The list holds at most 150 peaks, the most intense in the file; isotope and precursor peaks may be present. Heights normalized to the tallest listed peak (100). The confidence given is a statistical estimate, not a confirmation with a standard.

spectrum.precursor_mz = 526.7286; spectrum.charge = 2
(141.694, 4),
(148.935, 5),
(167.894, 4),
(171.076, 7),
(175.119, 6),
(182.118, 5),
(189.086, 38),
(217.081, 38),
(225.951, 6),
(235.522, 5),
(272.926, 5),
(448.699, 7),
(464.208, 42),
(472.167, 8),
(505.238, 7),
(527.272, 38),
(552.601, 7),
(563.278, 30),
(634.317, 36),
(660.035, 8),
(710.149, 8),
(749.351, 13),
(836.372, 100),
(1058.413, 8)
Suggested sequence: SESDAVSSDR, 0.99
Mods: none
Monoisotopic mass: 1051.4418 Da
Share of listed intensity explained: 72%
Matched peaks:
  175.119 y(1)
  189.086 a(2)
  217.081 b(2)
  464.208 y(4)
  472.167 b(5)-H2O
  563.278 y(5)
  634.317 y(6)
  749.351 y(7)
  836.372 y(8)

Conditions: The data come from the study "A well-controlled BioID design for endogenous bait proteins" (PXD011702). The sample under study is from Homo sapiens. Sample conditions: strain: HCT116; material: cells; treatment: doxorubicin and biotin; dose: doxorubicin 1 µM; biotin 50 µM; time: 24 h; medium: McCoy's 5A with dialyzed FBS; extract: streptavidin enrichment of biotinylated proteins. Digestion of the proteins employed trypsin. The data come from Q Exactive. Fragment peaks have been charge-reduced to 1+ wherever their charge could be determined.